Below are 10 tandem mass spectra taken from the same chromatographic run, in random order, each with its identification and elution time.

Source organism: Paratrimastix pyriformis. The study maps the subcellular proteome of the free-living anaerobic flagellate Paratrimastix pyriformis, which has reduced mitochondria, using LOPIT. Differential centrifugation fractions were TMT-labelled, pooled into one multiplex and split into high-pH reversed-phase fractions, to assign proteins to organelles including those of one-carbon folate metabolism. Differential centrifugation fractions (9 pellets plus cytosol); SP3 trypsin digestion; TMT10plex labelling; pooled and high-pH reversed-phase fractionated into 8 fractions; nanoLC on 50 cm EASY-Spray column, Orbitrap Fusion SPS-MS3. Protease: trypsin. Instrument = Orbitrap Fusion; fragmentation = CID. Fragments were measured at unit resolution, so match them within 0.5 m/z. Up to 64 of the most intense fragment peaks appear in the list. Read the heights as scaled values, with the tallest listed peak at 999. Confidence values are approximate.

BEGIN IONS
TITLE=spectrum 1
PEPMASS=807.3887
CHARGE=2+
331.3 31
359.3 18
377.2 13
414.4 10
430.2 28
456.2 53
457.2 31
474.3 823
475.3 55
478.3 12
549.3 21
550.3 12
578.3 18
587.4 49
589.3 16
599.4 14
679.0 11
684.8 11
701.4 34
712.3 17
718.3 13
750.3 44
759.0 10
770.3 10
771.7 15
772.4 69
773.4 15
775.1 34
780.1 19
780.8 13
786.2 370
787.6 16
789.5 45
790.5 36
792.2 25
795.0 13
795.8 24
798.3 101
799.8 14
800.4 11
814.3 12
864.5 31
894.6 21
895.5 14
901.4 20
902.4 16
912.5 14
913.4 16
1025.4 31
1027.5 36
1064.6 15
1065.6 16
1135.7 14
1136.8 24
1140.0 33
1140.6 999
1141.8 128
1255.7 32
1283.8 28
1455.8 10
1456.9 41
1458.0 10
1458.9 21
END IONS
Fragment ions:
377.2 y3 +TTR
864.5 y8
1027.5 y9 +Y
1140.6 y10 +L
1255.7 y11 +D
587.4 b3 +(+229.16)-EDL
894.6 b6 +YGS
1025.4 b7 +M
456.2 b2-H2O
331.3 a1
474.3 y4 or b2
798.3 precursor-H2O^2+
895.5 b6 isotope
1141.8 y10 isotope
Possible identities:
1. (+229.16)-EDLYGSMDPTTR: 0.99
Retention time: 86.5 min

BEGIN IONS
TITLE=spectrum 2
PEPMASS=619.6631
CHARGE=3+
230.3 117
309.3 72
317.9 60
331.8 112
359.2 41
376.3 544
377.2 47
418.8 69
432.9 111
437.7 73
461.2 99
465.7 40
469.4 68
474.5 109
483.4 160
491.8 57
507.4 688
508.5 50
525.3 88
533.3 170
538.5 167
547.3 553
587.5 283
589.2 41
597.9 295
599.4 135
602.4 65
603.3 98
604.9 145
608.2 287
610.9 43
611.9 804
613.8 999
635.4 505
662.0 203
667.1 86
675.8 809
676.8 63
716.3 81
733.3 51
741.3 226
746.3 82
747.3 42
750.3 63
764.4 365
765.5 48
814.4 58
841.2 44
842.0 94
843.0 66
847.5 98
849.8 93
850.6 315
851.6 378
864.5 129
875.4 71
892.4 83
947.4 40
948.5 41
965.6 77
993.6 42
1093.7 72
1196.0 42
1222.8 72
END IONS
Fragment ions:
376.3 y1 +K(+229.16)
507.4 y2 +M
635.4 y3 +Q
764.4 y4 +E
892.4 y5 +Q
993.6 y6 +T
533.3 b2 +(+229.16)-RF
331.8 b3^2+ +E
733.3 b4 +A
864.5 b5 +M
432.9 b5^2+
965.6 b6 +T
483.4 b6^2+
1093.7 b7 +Q
547.3 b7^2+
1222.8 b8 +E
611.9 b8^2+
675.8 b9^2+ +Q
741.3 b10^2+ +M
359.2 y1-NH3
746.3 y4-H2O
437.7 y5-H2O^2+
716.3 b4-NH3
948.5 b6-NH3
474.5 b6-H2O^2+
538.5 b7-H2O^2+
667.1 b9-H2O^2+
613.8 precursor-H2O^3+
377.2 y1 isotope
508.5 y2 isotope
747.3 y4-H2O isotope
765.5 y4 isotope
Possible identities:
1. (+229.16)-RFEAMTQEQMK(+229.16): 0.99
Retention time: 70.3 min

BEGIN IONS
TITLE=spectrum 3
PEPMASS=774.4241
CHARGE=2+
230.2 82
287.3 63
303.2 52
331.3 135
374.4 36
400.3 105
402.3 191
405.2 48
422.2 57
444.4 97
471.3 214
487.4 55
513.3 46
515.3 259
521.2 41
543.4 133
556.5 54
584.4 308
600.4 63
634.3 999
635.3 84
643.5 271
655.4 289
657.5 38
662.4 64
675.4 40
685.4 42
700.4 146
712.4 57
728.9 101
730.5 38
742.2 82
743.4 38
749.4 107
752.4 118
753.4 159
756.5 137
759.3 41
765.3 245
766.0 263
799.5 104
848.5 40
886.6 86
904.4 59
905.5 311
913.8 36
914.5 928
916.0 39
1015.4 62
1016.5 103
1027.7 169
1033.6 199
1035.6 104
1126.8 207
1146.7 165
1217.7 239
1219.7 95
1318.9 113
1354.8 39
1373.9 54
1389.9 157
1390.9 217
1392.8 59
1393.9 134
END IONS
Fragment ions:
422.2 y3 +SC(+57.02)R
521.2 y4 +V
634.3 y5 +L
749.4 y6 +D
848.5 y7 +V
905.5 y8 +G
1033.6 y9 +Q
1146.7 y10 +I
1217.7 y11 +A
331.3 b1 +(+229.16)-T
402.3 b2 +A
515.3 b3 +I
643.5 b4 +Q
700.4 b5 +G
799.5 b6 +V
914.5 b7 +D
1027.7 b8 +L
1126.8 b9 +V
1373.9 b11 +SC(+57.02)
405.2 y3-NH3
444.4 y8-H2O^2+
1016.5 y9-NH3
600.4 y11-H2O^2+
303.2 a1
374.4 a2
487.4 a3
886.6 a7
635.3 y5 isotope
Possible identities:
1. (+229.16)-TAIQGVDLVSC(+57.02)R: 0.99
Retention time: 92.6 min

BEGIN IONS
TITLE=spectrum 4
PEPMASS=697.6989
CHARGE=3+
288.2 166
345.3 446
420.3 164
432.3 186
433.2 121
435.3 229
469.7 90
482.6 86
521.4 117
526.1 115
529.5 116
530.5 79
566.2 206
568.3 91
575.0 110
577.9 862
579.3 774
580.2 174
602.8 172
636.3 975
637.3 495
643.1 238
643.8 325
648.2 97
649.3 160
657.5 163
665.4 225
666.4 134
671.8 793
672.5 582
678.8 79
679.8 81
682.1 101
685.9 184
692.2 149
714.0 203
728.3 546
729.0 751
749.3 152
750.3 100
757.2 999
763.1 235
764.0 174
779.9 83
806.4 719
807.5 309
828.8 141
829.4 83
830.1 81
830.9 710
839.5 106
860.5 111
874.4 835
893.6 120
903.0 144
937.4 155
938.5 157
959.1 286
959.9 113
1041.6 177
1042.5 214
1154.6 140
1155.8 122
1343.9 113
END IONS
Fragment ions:
288.2 y2 +IR
345.3 y3 +G
432.3 y4 +S
579.3 y5 +F
636.3 y6 +G
749.3 y7 +I
806.4 y8 +G
937.4 y9 +M
526.1 y10^2+ +L
1041.6 b7
1154.6 b8 +L
577.9 b8^2+
643.8 b9^2+ +M
671.8 b10^2+ +G
728.3 b11^2+ +I
757.2 b12^2+ +G
830.9 b13^2+ +F
874.4 b14^2+ +S
959.1 b16^2+ +GI
893.6 b15-H2O^2+
839.5 y15^2+ or b5
580.2 y5 isotope
637.3 y6 isotope
807.5 y8 isotope
1155.8 b8 isotope
Possible identities:
1. (+229.16)-IADYFSDLMGIGFSGIR: 0.99
Retention time: 181.7 min

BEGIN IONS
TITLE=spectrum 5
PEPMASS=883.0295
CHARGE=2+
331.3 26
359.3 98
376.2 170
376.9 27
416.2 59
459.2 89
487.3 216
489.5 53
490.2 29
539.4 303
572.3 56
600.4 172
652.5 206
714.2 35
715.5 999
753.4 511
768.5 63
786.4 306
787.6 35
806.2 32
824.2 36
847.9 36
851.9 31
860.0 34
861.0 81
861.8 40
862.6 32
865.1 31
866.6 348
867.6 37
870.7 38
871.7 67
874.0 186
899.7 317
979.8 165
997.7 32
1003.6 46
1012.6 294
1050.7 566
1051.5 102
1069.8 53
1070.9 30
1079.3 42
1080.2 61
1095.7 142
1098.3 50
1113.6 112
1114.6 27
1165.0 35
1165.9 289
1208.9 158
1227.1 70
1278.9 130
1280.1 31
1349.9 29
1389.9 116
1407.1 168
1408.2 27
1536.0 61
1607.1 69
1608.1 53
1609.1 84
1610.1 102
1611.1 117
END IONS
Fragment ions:
376.2 y1 +K(+229.16)
539.4 y2 +Y
652.5 y3 +L
753.4 y4 +T
866.6 y5 +I
979.8 y6 +L
1050.7 y7 +A
1165.9 y8 +D
1278.9 y9 +I
1349.9 y10 +A
359.3 b1 +(+229.16)-E
416.2 b2 +G
487.3 b3 +A
600.4 b4 +I
715.5 b5 +D
786.4 b6 +A
899.7 b7 +L
1012.6 b8 +I
1113.6 b9 +T
1389.9 b11 +LY
768.5 b6-H2O
1095.7 b9-H2O
1208.9 b10-H2O
331.3 a1
874.0 precursor-H2O^2+
867.6 y5 isotope
1051.5 y7 isotope
1114.6 b9 isotope
1280.1 y9 isotope
Possible identities:
1. (+229.16)-EGAIDALITLYK(+229.16): 0.99
Retention time: 145.8 min

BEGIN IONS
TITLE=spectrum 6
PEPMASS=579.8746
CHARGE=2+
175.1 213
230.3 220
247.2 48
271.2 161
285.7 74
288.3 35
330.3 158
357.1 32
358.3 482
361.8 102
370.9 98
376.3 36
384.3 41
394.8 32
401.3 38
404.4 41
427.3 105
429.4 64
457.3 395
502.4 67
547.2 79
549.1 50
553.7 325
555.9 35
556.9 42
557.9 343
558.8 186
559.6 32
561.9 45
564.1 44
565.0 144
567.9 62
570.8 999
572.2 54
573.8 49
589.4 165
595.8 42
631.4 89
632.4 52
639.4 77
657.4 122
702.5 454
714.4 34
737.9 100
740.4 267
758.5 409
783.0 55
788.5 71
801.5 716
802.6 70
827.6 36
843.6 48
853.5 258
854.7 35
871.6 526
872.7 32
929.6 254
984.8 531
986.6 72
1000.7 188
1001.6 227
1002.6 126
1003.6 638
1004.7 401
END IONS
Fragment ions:
175.1 y1 +R
288.3 y2 +L
401.3 y3 +I
502.4 y4 +T
589.4 y5 +S
702.5 y6 +I
801.5 y7 +V
358.3 b1 +(+229.16)-Q
457.3 b2 +V
657.4 b4 +IS
758.5 b5 +T
871.6 b6 +I
984.8 b7 +L
271.2 y2-NH3
384.3 y3-NH3
639.4 b4-H2O
740.4 b5-H2O
853.5 b6-H2O
330.3 a1
429.4 a2
843.6 a6
570.8 precursor-H2O^2+
802.6 y7 isotope
872.7 b6 isotope
Possible identities:
1. (+229.16)-QVISTILR: 0.99
Retention time: 94.3 min

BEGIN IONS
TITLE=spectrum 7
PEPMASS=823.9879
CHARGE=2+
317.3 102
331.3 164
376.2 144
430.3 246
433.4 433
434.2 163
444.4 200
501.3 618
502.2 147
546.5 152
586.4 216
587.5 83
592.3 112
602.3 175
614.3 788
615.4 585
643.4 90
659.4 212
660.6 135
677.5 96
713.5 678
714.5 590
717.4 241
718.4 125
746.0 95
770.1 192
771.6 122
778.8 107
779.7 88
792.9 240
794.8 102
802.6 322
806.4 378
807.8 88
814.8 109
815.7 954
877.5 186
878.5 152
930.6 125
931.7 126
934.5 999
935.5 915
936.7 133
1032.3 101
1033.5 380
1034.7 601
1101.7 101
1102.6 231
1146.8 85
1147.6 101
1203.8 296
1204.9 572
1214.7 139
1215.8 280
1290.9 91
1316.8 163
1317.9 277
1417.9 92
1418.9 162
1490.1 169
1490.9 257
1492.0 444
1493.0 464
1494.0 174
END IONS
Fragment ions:
376.2 y1 +K(+229.16)
433.4 y2 +G
546.5 y3 +I
717.4 y5 +GN
877.5 y6 +C(+57.02)
934.5 y7 +G
1033.5 y8 +V
1146.8 y9 +L
1203.8 y10 +G
602.3 y10^2+
1316.8 y11 +L
331.3 b1 +(+229.16)-T
444.4 b2 +L
501.3 b3 +G
614.3 b4 +L
713.5 b5 +V
930.6 b7 +GC(+57.02)
1101.7 b9 +GN
1214.7 b10 +I
643.4 y4-NH3
586.4 a4
814.8 precursor-H2O^2+
502.2 b3 isotope
718.4 y5 isotope
Possible identities:
1. (+229.16)-TLGLVGC(+57.02)GNIGK(+229.16): 0.99
Retention time: 100.6 min

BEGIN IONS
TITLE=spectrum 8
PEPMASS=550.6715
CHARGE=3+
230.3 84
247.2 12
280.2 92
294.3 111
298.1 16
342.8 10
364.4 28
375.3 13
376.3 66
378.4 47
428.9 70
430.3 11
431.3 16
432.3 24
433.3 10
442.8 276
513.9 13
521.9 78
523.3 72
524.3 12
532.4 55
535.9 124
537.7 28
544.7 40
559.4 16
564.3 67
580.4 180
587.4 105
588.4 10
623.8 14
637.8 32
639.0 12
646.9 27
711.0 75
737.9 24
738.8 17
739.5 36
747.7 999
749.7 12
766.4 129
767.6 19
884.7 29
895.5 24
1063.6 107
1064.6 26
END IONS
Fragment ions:
376.3 y1 +K(+229.16)
523.3 y2 +F
580.4 y3 +G
766.4 y4 +W
895.5 y5 +E
1063.6 y7 +PA
532.4 y7^2+
587.4 b1 +(+229.16)-K(+229.16)
294.3 b1^2+
378.4 b3^2+ +PA
884.7 b4 +E
442.8 b4^2+
535.9 b5^2+ +W
564.3 b6^2+ +G
637.8 b7^2+ +F
544.7 precursor-H2O^3+
524.3 y2 isotope
588.4 b1 isotope
767.6 y4 isotope
1064.6 y7 isotope
Possible identities:
1. (+229.16)-K(+229.16)PAEWGFK(+229.16): 0.99
Retention time: 84.0 min

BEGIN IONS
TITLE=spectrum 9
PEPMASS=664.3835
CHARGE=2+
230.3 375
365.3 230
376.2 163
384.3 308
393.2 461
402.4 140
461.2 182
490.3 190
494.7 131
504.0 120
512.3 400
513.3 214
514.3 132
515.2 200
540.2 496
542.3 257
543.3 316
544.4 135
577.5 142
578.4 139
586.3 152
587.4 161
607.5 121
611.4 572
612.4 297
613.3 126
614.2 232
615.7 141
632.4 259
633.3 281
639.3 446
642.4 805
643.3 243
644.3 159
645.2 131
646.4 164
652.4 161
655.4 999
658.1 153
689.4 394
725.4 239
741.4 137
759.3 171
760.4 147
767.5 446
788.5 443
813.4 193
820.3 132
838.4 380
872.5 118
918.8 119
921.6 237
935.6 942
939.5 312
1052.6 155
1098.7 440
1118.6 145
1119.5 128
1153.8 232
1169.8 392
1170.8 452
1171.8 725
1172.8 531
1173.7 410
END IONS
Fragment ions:
490.3 y4
689.4 y6 +QA
788.5 y7 +V
935.6 y8 +F
393.2 b1 +(+229.16)-Y
540.2 b2 +F
639.3 b3 +V
767.5 b4 +Q
838.4 b5 +A
939.5 b6 +T
1052.6 b7 +I
365.3 a1
512.3 a2
611.4 a3
655.4 precursor-H2O^2+
Possible identities:
1. (+229.16)-YFVQATITR: 0.99
Retention time: 90.6 min

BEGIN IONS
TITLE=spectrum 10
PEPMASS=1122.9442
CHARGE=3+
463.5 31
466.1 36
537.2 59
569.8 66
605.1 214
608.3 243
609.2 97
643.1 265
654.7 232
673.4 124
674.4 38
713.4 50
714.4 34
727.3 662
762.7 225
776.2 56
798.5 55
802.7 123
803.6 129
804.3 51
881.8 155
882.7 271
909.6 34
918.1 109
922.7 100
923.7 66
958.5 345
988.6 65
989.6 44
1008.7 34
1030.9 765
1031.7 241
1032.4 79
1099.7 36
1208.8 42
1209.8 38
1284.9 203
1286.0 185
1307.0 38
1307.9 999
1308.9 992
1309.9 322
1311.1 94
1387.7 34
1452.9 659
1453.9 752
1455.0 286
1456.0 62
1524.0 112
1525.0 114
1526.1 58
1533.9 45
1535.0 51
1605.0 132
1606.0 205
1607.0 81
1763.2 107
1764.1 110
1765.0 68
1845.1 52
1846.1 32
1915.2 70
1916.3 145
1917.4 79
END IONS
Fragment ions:
463.5 y2 +SK(+229.16)
673.4 y4 +PL
802.7 y5 +E
988.6 y7 +GE
1284.9 y10 +PAQ
643.1 y10^2+
1452.9 y12 +PA
727.3 y12^2+
1524.0 y13 +A
762.7 y13^2+
1763.2 y16 +PAA
1030.9 y19^2+ +PEA
713.4 b4
909.6 b6 +PV
1008.7 b7 +V
1208.8 b9 +EA
605.1 b9^2+
1307.9 b10 +V
654.7 b10^2+
1533.9 b12 +PE
1605.0 b13 +A
922.7 b16^2+ +PAA
1915.2 b17 +A
958.5 b17^2+
1099.7 y8-NH3
881.8 y16^2+ or a6
674.4 y4 isotope
989.6 y7 isotope
1286.0 y10 isotope
1308.9 b10 isotope
1525.0 y13 isotope
1535.0 b12 isotope
1764.1 y16 isotope
Possible identities:
1. (+42.01)-SEPK(+229.16)PVVEAVPEAPAAAPAPAQGEEPLSK(+229.16): 0.99
Retention time: 116.1 min